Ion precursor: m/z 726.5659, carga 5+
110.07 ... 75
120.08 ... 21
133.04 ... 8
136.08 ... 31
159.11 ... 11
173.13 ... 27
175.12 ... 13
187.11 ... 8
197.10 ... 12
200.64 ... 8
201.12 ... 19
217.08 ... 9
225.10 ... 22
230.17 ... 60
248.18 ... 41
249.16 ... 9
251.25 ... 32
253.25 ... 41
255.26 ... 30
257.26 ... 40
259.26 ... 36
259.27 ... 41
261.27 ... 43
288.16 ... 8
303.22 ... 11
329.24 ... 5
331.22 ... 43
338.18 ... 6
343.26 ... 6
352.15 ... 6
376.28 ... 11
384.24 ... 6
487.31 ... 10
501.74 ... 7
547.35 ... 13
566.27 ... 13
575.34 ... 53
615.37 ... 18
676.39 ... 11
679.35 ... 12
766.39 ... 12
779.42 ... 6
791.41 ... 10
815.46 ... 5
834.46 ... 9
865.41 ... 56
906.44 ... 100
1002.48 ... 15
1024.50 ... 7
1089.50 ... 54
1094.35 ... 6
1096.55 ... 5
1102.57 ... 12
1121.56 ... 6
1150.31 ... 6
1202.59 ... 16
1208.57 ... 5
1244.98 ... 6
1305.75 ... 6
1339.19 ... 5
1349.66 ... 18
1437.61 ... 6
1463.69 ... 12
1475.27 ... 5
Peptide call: (tmt)-TPFTDDITVSVSHQGTLHNFISHGEIGYNGR
Posterior probability: 90%
Mods: a TMT 6/10/11-plex tag on the N-terminus; Molecular formula: C157[13C]4H243N44[15N]O51; Theoretical neutral mass: 3627.7909 Da; Mass error: +0.6 ppm; Share of listed intensity explained: 61%; Cleavages seen: 14 of 30; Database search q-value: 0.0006; Order not fixed by the main ion series: P2-F3, I7-H18, G24-E25, G27-G30
Peak annotations: 110.07 is immonium H; 120.08 is immonium F; 136.08 is immonium Y; 159.11 is internal-VS-28; 173.13 is internal-TV-28; 175.12 is y1; 187.11 is internal-VS; 197.10 is internal-SH-28; 201.12 is internal-TV; 217.08 is internal-TD; 225.10 is internal-SH; 230.17 is cleaved tag; 288.16 is internal-TVS; 303.22 is a1; 331.22 is b1; 338.18 is internal-ISH; 501.74 is y9^2; 547.35 is a3; 566.27 is y5; 575.34 is b3; 676.39 is b4; 679.35 is y6; 791.41 is b5; 865.41 is y8; 906.44 is b6; 1002.48 is y9; 1089.50 is y10; 1102.57 is b8-18; 1202.59 is y11; 1349.66 is y12; 1463.69 is y13

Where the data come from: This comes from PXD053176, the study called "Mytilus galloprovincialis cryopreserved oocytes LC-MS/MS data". The biological source of the sample is Mytilus galloprovincialis. Digestion was done with trypsin. Instrument for these spectra: LTQ Orbitrap Elite.